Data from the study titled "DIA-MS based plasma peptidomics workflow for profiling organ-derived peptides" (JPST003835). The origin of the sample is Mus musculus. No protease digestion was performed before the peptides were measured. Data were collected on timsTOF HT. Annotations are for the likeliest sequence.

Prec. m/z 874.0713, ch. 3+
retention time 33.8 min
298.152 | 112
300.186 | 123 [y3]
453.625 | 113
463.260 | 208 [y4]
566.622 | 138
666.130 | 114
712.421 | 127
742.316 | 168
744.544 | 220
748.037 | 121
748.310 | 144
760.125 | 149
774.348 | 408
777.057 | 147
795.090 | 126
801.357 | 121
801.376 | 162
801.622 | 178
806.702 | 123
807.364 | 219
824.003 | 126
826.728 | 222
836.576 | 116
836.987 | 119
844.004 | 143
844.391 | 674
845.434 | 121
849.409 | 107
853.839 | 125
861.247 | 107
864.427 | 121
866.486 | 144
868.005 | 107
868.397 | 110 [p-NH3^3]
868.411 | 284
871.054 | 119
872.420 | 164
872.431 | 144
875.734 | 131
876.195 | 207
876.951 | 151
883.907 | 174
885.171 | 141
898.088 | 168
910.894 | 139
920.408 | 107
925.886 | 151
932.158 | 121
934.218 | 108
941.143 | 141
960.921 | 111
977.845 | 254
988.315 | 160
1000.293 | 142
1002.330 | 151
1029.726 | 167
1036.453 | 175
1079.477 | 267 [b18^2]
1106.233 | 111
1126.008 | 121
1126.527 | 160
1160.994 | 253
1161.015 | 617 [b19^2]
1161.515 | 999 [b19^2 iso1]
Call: (ac)-AKEWGYASHNGPDHWHELYPIA (60%)
Neutral mass: 2619.192 Da